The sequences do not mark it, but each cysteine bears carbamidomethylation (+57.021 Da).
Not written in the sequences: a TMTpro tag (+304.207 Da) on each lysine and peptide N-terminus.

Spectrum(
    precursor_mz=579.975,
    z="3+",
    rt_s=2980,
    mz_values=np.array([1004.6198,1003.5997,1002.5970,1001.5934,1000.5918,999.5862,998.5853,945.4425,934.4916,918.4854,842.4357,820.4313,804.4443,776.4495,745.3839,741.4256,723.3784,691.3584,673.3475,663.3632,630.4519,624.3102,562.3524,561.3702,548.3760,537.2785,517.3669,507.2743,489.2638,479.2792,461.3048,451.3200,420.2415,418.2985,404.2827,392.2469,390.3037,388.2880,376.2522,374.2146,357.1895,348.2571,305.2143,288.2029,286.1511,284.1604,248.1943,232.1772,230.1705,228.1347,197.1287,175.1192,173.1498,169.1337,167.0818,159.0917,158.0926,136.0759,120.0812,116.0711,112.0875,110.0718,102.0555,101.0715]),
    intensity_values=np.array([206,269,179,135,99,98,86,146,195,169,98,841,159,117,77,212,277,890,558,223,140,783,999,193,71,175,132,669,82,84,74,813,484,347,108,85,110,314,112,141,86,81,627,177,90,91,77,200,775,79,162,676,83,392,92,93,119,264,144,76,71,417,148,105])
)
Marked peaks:
ion	m/z
immonium Q	101.0715
immonium R-NH3	112.0875
immonium Y	136.0759
y1-NH3	158.0926
internal PV-CO	169.1337
y1	175.1192
internal PV	197.1287
internal IN	228.1347
internal PVS	284.1604
y2-NH3	286.1511
intact tag	305.2143
y3-NH3	357.1895
y3	374.2146
a1	392.2469
b1	420.2415
a2	479.2792
b2-H2O	489.2638
b2	507.2743
y4	537.2785
y5	624.3102
a4	663.3632
b4-H2O	673.3475
b4	691.3584
y6	723.3784
a5	776.4495
b5	804.4443
y7	820.4313
b6	918.4854
Peptide candidates:
1. DSPSINPVSYAQR (prob. 99%)
Modified residues: only the fixed ones; Intensity explained: 53%; Order not fixed by the main ion series: P3-S4, A11-Q12

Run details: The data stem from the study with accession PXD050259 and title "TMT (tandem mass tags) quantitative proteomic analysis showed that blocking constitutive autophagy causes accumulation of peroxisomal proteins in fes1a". Organism: Arabidopsis thaliana. The sample: material: seedlings; medium: MS solid medium. Cleaved with trypsin. These are HCD spectra acquired on Q Exactive HF.